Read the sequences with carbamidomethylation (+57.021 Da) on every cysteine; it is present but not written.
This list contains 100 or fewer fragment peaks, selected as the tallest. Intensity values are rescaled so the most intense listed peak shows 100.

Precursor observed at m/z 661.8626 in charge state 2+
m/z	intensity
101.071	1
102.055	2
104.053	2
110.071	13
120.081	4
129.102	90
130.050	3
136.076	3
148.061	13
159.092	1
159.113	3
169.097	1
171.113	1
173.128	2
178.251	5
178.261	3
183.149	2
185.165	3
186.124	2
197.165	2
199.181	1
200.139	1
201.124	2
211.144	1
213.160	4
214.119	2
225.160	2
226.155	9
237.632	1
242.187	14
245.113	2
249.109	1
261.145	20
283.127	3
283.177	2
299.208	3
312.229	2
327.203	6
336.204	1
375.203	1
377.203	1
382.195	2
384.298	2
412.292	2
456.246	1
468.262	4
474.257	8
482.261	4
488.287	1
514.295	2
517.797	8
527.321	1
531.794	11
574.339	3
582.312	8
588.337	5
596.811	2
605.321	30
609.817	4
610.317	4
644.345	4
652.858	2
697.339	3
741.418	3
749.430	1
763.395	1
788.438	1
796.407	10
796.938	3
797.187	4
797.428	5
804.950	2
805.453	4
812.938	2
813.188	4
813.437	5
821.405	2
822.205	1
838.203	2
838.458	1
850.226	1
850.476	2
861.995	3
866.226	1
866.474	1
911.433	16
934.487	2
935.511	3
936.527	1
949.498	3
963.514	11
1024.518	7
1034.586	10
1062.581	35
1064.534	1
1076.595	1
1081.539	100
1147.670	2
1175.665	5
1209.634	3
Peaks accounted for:
m/z 1081.539: y10
m/z 1062.581: b10
m/z 605.321: y11^2
m/z 261.145: y2
m/z 911.433: y8
m/z 242.187: b2
m/z 148.061: y1
m/z 963.514: b9
m/z 531.794: b10^2
m/z 1034.586: a10
m/z 796.407: y7
m/z 1024.518: y9
m/z 588.337: b11^2
m/z 1175.665: b11
m/z 213.160: int(LV)
m/z 482.261: b9^2
m/z 299.208: b3
m/z 697.339: y6
m/z 185.165: int(LV-28)
m/z 130.050: y1-18
m/z 1209.634: y11
m/z 652.858: precursor-18^2
m/z 225.160: b2-17
m/z 173.128: int(SL-28)
m/z 1147.670: a11
m/z 186.124: int(KG)
m/z 201.124: int(SL)
m/z 412.292: b4
m/z 102.055: imm E
m/z 384.298: a4
m/z 596.811: y11-17^2
m/z 171.113: int(GL)
m/z 527.321: b5
m/z 763.395: b7
Assignment: LKGLDVDSLVIE plus a sodium ion in place of a proton (+21.982 Da), site not determined (highly likely, 90%)
Protein match: Large ribosomal subunit protein uL22 (RPL17, P18621) | Protein positions: 104-115

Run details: Material from Homo sapiens was analysed. Recorded for this sample: material: cell lysate affinity pull-down; extract: anti-HA pull-down. Enzymatic digestion was performed using Glu-C. How were the spectra acquired? On Orbitrap Fusion Lumos, using HCD.